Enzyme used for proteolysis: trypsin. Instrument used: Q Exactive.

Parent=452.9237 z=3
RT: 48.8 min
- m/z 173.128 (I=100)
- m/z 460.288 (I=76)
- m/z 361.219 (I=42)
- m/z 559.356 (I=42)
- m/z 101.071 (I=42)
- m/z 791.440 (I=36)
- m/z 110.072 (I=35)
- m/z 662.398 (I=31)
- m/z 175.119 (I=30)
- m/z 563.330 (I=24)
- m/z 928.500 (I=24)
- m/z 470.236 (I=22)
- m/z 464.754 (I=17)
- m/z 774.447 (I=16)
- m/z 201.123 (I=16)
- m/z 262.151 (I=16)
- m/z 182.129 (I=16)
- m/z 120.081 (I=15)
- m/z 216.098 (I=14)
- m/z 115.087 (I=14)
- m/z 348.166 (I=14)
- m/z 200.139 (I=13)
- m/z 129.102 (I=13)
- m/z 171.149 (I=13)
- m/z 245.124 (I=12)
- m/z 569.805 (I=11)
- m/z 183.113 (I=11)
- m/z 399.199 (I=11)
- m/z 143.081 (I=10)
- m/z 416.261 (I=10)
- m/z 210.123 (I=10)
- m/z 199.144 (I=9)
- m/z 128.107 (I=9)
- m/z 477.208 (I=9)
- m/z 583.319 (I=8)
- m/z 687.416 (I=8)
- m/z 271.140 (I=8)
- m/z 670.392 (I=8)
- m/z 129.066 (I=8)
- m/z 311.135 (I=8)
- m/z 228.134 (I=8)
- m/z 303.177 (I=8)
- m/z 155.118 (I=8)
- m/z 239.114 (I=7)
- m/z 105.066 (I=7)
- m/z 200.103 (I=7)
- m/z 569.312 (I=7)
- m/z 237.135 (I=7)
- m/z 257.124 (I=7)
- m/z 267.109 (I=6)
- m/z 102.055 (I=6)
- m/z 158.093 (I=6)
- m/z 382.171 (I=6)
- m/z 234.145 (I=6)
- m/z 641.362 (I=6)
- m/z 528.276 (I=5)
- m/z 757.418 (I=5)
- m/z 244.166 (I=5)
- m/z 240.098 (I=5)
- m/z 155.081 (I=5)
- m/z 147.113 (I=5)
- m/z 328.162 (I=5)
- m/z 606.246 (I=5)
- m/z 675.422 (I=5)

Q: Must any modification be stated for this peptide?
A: Negative.

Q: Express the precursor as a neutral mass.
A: Evaluating 3 × (m/z − 1.00728) gives 1355.749 Da.

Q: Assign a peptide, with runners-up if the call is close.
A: AAQQAISQVVVSR
P(correct): 99%
Close rivals: none

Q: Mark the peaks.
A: y1 175.12, y2 262.15, y3 361.22, y4 460.29, y5 559.36, y6 687.42, y7 774.45, b2 143.08, b3 271.14, b4 399.20, b5 470.24, b6 583.32, y1-NH3 158.09, y2-NH3 245.12, y6-NH3 670.39, y7-NH3 757.42, b4-NH3 382.17, a2 115.09, internal AQQ 328.16, imm(Q) 101.07